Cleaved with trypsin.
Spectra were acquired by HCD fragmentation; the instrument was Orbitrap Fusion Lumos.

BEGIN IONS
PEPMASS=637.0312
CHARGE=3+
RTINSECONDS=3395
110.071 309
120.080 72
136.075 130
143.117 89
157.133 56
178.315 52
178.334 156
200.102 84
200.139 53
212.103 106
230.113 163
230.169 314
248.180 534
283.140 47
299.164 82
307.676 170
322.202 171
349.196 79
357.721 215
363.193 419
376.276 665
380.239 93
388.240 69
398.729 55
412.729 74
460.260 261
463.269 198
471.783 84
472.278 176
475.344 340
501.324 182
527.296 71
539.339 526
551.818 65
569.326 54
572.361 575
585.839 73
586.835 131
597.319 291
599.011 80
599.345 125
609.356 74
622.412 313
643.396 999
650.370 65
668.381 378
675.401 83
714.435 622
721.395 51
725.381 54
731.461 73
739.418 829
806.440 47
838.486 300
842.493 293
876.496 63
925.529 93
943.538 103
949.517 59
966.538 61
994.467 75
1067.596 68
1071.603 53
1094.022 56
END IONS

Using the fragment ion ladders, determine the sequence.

For the precursor at m/z 637.0312 in charge state 3+, the neutral mass is 1908.072 Da.

Series: y; read from: C-terminus; start: water plus a proton (19.018):
y1 376.276: +357.258 = K(+229.16)
y2 539.339: +163.063 = Y
y3 668.381: +129.042 = E
y4 739.418: +71.037 = A
y5 838.486: +99.068 = V
y6 966.538: +128.052 = Q
y7 1067.596: +101.058 = T
How far from the last y ion to MH+? 841.48 = residues not identified by this step

With a proton (1.007) as the starting point, the b ladder from the N-terminus reads:
b2 388.240: +387.233 = possibly A + S, or G + T, after taking off the terminal +229.16
b3 501.324: +113.084 = L/I
b4 572.361: +71.037 = A
b5 643.396: +71.035 = A
b6 714.435: +71.039 = A
b7 842.493: +128.058 = Q
b8 943.538: +101.045 = T
b9 1071.603: +128.065 = Q

Partial sequence: <387.233>LAAAQTQVAEYK(tmt). I and L are not distinguished.

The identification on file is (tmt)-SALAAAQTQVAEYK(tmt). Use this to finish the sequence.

- (tmt)-SA: calculated 387.232, observed 387.233
The whole peptide comes to 1908.072 Da, against 1908.072 measured.

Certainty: 0.99
Annotated peaks: immonium Y 136.075, AQ internal 200.102, QT-18 internal 212.103, QT internal 230.113, intact tag 230.169, y1 376.276, b2 388.240, b3 501.324, y2 539.339, b4 572.361, b5 643.396, y3-18 650.370, y3 668.381, b6 714.435, y4 739.418, y5 838.486, b7 842.493, b8-18 925.529, b8 943.538, y6-17 949.517, y6 966.538, y7 1067.596, b9 1071.603